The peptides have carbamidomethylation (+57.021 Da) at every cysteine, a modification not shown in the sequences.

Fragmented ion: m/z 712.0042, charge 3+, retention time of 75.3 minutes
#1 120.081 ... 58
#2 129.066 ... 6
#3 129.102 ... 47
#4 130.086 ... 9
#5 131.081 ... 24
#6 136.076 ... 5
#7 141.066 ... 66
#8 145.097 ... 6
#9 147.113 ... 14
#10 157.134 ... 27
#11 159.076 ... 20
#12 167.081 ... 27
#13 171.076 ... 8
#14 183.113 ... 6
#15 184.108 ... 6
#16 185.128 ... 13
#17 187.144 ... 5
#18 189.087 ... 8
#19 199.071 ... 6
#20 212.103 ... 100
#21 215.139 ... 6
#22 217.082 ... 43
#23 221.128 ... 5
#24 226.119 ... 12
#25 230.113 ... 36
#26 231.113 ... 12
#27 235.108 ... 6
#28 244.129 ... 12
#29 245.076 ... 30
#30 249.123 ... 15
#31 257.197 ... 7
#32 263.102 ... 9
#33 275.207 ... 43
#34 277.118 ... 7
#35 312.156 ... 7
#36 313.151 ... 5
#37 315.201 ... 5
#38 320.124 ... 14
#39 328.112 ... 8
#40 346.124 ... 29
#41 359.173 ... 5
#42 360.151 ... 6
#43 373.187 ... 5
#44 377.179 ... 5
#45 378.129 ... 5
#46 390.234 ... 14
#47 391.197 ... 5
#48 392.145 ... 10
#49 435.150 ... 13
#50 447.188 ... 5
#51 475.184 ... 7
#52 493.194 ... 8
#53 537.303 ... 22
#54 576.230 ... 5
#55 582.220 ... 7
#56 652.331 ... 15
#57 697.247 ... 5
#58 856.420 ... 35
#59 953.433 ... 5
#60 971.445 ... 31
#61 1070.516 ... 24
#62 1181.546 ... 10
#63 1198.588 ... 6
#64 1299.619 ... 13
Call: GTALTDEFTQVDGFDFDKK, 99%
PTMs: none
Calculated mass: 2132.9902 Da
Precursor mass error: +0.3 ppm
Backbone bonds with an ion: 11 of 18
From protein: Peptidase S9 prolyl oligopeptidase catalytic domain-containing protein (TDE_0100, Q73RI8)
Location: 186-204
Organism: Treponema denticola
Measured neutral mass: 2132.991 Da
What each peak is: 120.081 = immonium F, 129.102 = y1-H2O, 130.086 = y1-NH3, 131.081 = a2, 141.066 = b2-H2O, 147.113 = y1, 157.134 = int. AL-CO, 159.076 = b2, 185.128 = int. AL, 187.144 = int. LT-CO, 189.087 = int. TD-CO, 199.071 = int. TD-H2O, 212.103 = b3-H2O, 215.139 = int. LT, 217.082 = int. TD, 221.128 = int. FT-CO, 230.113 = b3, 231.113 = int. FT-H2O, 235.108 = int. FD-CO, 244.129 = int. DK, 245.076 = int. DE, 249.123 = int. FT, 257.197 = y2-H2O, 263.102 = int. FD, 275.207 = y2, 277.118 = int. EF, 320.124 = int. DGF, 328.112 = int. TDE-H2O, 346.124 = int. TDE, 359.173 = int. FTQ-H2O, 377.179 = int. FTQ, 378.129 = int. DFD, 390.234 = y3, 391.197 = y6-H2O^2, 392.145 = int. DEF, 435.150 = int. DGFD, 493.194 = int. TDEF, 537.303 = y4, 652.331 = y5, 856.420 = y7, 953.433 = y8-H2O, 971.445 = y8, 1070.516 = y9, 1181.546 = y10-NH3, 1299.619 = y11

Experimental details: Taxonomy: Treponema denticola ATCC 35405. The proteins were cleaved with trypsin. The mass spectrometer was Q Exactive.